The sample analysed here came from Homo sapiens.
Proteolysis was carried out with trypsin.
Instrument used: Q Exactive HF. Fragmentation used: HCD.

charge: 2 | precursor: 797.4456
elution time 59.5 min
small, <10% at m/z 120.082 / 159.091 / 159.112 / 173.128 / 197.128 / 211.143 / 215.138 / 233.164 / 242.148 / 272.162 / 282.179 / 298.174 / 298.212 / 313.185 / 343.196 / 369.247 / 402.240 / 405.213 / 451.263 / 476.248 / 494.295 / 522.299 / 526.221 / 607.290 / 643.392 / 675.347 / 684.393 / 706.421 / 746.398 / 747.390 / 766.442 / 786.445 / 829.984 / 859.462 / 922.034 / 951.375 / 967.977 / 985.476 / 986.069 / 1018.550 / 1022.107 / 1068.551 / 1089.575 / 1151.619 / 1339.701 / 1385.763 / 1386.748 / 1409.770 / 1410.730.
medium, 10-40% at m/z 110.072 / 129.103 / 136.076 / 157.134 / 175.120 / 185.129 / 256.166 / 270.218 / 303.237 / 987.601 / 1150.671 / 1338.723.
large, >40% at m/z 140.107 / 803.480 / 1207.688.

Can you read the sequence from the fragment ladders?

The neutral mass is 1592.877 Da for the 2+ precursor at m/z 797.4456.

Start at 19.018 (water plus a proton) and follow the y series from the C-terminus:
y1 175.120: +156.102 = R
y3 451.263: +276.143 = a gap that could be L/I + Y
y4 522.299: +71.036 = A
y 706.421: +184.122 = a gap that could be A + L/I
y 803.480: +97.059 = P
y 987.601: +184.121 = a gap that could be A + L/I
y 1150.671: +163.070 = Y
y 1207.688: +57.017 = G
y 1338.723: +131.035 = M
y 1409.770: +71.047 = A
Step from the last y ion to MH+: 184.11 = a gap that could be A + L/I

b series (read from the N-terminus; start 1.007, a proton):
b2 185.129: +184.122 = a gap that could be A + L/I
b3 256.166: +71.037 = A
b 607.290: +351.124 = a stretch of undetermined residues

Combined: {184.122}AMGY{184.121}P{184.122}A{276.143}R. These steps give only the mass of each gap.

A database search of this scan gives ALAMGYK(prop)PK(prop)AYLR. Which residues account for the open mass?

The gap of 184.122 is AL, calculated 184.121.
The gap of 184.121 is K(prop), calculated 184.121.
The gap of 184.122 is K(prop), calculated 184.121.
The gap of 276.143 is YL, calculated 276.147.
The whole peptide comes to 1592.875 Da, against 1592.877 measured.

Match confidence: 0.90
Identified fragments: 175.120 y1; 451.263 y3; 522.299 y4; 706.421 y5; 803.480 y6; 402.240 y6++; 987.601 y7; 494.295 y7++; 1150.671 y8; 1207.688 y9; 1338.723 y10; 1409.770 y11; 185.129 b2; 256.166 b3; 607.290 b6; 786.445 y6-NH3; 157.134 a2; 405.213 internal GYK(prop); 136.076 Y immonium